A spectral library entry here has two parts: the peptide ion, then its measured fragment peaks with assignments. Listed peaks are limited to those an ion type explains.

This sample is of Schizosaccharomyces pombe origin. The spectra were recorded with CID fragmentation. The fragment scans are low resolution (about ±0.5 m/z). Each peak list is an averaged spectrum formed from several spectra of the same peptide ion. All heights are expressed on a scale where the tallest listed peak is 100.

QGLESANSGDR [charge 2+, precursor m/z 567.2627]
347.2 : 2 "y3"
411.1 : 4 "b4-NH3"
428.4 : 3 "b4"
434.3 : 6 "y4"
435.3 : 1 "y4 iso1"
474.7 : 2 "y9^2"
498.4 : 2 "b5-NH3"
531.3 : 4 "y5-NH3"
548.5 : 13 "y5"
558.4 : 100 "precursor-H2O^2"
619.3 : 8 "y6"
620.2 : 2 "y6 iso1"
706.3 : 13 "y7"
707.3 : 3 "y7 iso1"
770.5 : 3 "b8-NH3"
835.3 : 6 "y8"
836.4 : 2 "y8 iso1"
Assignment confidence: 99%

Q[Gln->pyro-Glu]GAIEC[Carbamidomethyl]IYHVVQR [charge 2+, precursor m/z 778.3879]
325.4 : 18 "a4"
353.2 : 15 "b4"
402.4 : 32 "y3"
482.3 : 22 "b5"
501.4 : 35 "y4"
537.9 : 24 "y8^2"
593.6 : 14 "y9-H2O^2"
602.6 : 18 "y9^2"
638.5 : 79 "y5"
639.6 : 22 "y5 iso1"
769.3 : 52 "precursor-H2O^2"
801.4 : 100 "y6"
802.5 : 35 "y6 iso1"
914.6 : 30 "y7"
915.5 : 15 "y7 iso1"
1055.6 : 31 "b9"
1056.5 : 15 "b9 iso1"
1074.7 : 33 "y8"
1075.5 : 19 "y8 iso1"
1154.7 : 28 "b10"
1155.5 : 16 "b10 iso1"
1203.8 : 18 "y9"
1253.6 : 17 "b11"
1254.7 : 17 "b11 iso1"
Assignment confidence: 99%

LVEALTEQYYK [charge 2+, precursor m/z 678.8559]
310.3 : 8 "y2"
342.3 : 7 "b3"
413.3 : 14 "b4"
473.2 : 20 "y3"
526.3 : 19 "b5"
563.9 : 16 "y9-H2O^2"
572.7 : 10 "y9^2"
601.3 : 23 "y4"
609.4 : 8 "b6-H2O"
627.3 : 14 "b6"
730.4 : 45 "y5"
731.4 : 13 "y5 iso1"
756.5 : 7 "b7"
813.4 : 7 "y6-H2O"
831.4 : 100 "y6"
832.4 : 36 "y6 iso1"
884.5 : 15 "b8"
926.6 : 8 "y7-H2O"
944.5 : 44 "y7"
945.5 : 12 "y7 iso1"
1015.5 : 32 "y8"
1016.6 : 13 "y8 iso1"
1047.5 : 10 "b9"
1126.5 : 8 "y9-H2O"
1127.6 : 9 "y9-NH3"
1144.5 : 70 "y9"
1145.5 : 24 "y9 iso1"
Assignment confidence: 99%

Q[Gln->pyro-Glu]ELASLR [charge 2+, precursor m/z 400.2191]
175.1 : 12 "y1"
213.1 : 7 "a2"
241.1 : 5 "b2"
280.2 : 7 "y5^2"
288.2 : 30 "y2"
354.1 : 24 "b3"
375.2 : 100 "y3"
391.1 : 80 "precursor-H2O^2"
425.2 : 62 "b4"
428.3 : 8 "y4-H2O"
446.3 : 30 "y4"
494.2 : 6 "b5-H2O"
512.3 : 20 "b5"
559.3 : 30 "y5"
607.3 : 7 "b6-H2O"
Assignment confidence: 99%

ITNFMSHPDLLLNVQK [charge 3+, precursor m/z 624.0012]
215.1 : 5 "b2"
476.3 : 3 "b4"
513.4 : 12 "b9-H2O^2"
520.5 : 6 "y9^2"
588.9 : 6 "y10^2"
698.0 : 19 "y12^2"
771.3 : 20 "y13^2"
819.5 : 9 "y14-H2O^2"
828.4 : 100 "y14^2"
879.1 : 40 "y15^2"
Assignment confidence: 99%

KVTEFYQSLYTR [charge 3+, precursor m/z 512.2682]
276.2 : 11 "y2"
439.2 : 100 "y3"
448.6 : 19 "b7^2"
458.2 : 8 "b4"
465.7 : 6 "y7^2"
539.7 : 29 "y8^2 or b9-H2O^2"
548.8 : 41 "b9^2"
552.3 : 23 "y4"
553.3 : 6 "y4 iso1"
605.3 : 28 "b5"
606.4 : 6 "b5 iso1"
630.5 : 7 "b10^2"
639.3 : 44 "y5"
640.3 : 11 "y5 iso1"
767.5 : 5 "y6"
768.3 : 22 "b6"
769.4 : 7 "b6 iso1"
Assignment confidence: 99%